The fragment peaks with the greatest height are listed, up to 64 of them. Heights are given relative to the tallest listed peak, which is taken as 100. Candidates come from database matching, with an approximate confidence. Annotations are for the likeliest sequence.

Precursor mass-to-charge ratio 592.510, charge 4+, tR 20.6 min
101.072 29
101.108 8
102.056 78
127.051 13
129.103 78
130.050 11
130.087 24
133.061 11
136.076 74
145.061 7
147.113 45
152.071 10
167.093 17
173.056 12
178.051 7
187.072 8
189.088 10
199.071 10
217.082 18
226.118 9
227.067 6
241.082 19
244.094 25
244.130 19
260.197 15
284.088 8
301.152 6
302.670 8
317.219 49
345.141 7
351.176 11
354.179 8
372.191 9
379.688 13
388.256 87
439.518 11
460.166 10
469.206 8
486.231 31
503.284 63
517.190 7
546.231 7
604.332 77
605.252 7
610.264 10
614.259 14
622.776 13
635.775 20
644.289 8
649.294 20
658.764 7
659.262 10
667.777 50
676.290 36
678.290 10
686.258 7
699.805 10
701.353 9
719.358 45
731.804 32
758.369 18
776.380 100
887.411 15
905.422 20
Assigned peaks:
147.113,y1
260.197,y2
317.219,y3
388.256,y4
503.284,y5
604.332,y6
302.670,y6++
719.358,y7
776.380,y8
905.422,y9
244.130,b2
372.191,b3
486.231,b5
649.294,b6
546.231,b9++
610.264,b10++
667.777,b11++
731.804,b12++
129.103,y1-H2O
130.087,y1-NH3
701.353,y7-H2O
351.176,y7-H2O++
758.369,y8-H2O
379.688,y8-H2O++
887.411,y9-H2O
226.118,b2-H2O
354.179,b3-H2O
469.206,b5-NH3
659.262,b11-NH3++
101.108,a1
145.061,internal GD-CO
173.056,internal GD
187.072,internal EG
189.088,internal DT-CO
199.071,internal DT-H2O
217.082,internal DT
244.094,internal DQ
345.141,internal TDAG
101.072,imm Q
102.056,imm E
136.076,imm Y
Best hit: KDQGGYTM[+15.9949]H[+57.0215]QDQEGDTDAGLK (70%); else something unlisted (30%)
Measured neutral mass: 2366.011 Da

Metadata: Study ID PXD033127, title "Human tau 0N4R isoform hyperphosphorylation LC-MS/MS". The origin of the sample is Homo sapiens. Sample details: material: recombinant tau 0N4R protein; genotype: wild type tau; treatment: PKA then GSK-3beta phosphorylation. Cleavage enzyme: trypsin. What were the spectra measured on? Q Exactive.